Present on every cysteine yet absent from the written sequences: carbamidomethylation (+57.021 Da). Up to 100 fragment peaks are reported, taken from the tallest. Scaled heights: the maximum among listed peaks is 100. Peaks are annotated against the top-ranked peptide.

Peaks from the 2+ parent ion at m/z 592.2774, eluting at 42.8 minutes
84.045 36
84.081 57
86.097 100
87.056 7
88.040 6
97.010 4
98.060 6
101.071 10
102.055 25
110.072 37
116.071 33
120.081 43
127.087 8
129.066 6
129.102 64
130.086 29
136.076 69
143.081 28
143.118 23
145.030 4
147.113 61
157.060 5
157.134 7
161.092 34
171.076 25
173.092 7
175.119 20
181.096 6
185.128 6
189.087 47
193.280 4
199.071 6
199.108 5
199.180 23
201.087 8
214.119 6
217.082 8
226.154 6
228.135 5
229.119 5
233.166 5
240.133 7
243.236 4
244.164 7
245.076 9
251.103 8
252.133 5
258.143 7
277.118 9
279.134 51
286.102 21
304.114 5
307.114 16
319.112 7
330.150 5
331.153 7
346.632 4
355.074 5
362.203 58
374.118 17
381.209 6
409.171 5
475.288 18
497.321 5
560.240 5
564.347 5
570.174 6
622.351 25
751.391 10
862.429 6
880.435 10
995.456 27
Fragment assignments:
y1: 147.113
y3: 362.203
y4: 475.288
y5: 622.351
y6: 751.391
y7: 880.435
y8: 995.456
b2: 189.087
b3: 304.114
y1-H2O: 129.102
y1-NH3: 130.086
y2-NH3: 258.143
y7-H2O: 862.429
b2-H2O: 171.076
b3-H2O: 286.102
a2: 161.092
int. TD-H2O: 199.071
int. TD: 217.082
int. DE: 245.076
int. EF: 277.118
int. DEE: 374.118
imm. E-H2O: 84.045
imm. K-NH3: 84.081
imm. L/I: 86.097
imm. D: 88.040
imm. Q: 101.071
imm. E: 102.055
imm. F: 120.081
Peptide: STDEEFISQK
P(correct): 0.99
Alternatives: nothing close
Molecular formula: C50H78N12O21
Error: -0.2 ppm
Bonds covered: 7 of 9

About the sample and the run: organism=Homo sapiens. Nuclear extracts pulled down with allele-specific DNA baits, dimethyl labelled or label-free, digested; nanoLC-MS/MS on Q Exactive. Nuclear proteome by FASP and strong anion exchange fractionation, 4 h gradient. Sample details: strain: LoVo. Proteolysis was carried out with trypsin. Peptide fragmentation: HCD.